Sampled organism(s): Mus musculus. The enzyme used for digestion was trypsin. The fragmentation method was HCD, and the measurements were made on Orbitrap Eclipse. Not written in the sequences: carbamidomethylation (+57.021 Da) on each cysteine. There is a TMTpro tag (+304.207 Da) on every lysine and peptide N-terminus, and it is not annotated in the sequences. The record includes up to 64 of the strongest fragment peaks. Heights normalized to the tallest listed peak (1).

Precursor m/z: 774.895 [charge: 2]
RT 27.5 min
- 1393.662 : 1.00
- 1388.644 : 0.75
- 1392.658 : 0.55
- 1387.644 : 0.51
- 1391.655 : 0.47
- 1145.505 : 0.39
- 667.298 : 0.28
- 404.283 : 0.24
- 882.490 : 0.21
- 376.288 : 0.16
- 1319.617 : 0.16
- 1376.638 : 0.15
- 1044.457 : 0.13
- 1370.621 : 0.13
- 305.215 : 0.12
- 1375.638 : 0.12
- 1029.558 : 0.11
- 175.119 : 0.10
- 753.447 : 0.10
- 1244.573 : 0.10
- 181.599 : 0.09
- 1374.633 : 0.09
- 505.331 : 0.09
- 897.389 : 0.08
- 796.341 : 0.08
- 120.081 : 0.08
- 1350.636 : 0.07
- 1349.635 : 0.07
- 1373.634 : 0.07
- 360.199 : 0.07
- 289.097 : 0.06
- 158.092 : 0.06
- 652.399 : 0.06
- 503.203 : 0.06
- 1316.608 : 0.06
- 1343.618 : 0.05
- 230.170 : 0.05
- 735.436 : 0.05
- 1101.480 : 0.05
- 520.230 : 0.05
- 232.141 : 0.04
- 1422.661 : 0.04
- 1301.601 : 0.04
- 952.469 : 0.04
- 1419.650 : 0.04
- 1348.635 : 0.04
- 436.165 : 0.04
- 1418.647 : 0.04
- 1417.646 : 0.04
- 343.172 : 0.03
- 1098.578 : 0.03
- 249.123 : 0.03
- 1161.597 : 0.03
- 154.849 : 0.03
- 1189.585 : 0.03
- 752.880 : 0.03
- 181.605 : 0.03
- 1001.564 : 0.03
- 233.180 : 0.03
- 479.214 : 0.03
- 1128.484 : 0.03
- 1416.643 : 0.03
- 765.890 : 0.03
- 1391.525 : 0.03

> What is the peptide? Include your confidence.
VTFTEFCQGR, 0.99

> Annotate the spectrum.
* 1145.51 = y9
* 667.30 = y5
* 404.28 = b1
* 882.49 = b5
* 376.29 = a1
* 1044.46 = y8
* 305.22 = cleaved tag
* 1029.56 = b6
* 175.12 = y1
* 753.45 = b4
* 505.33 = b2
* 897.39 = y7
* 796.34 = y6
* 120.08 = imm. F
* 360.20 = y3
* 158.09 = y1-17
* 652.40 = b3
* 503.20 = y4-17
* 735.44 = b4-18
* 520.23 = y4
* 232.14 = y2
* 436.17 = int FCQ
* 343.17 = y3-17
* 1161.60 = a7
* 1189.59 = b7
* 1001.56 = a6
* 479.21 = int TFTE
* 1128.48 = y9-17
* 765.89 = precursor-18^2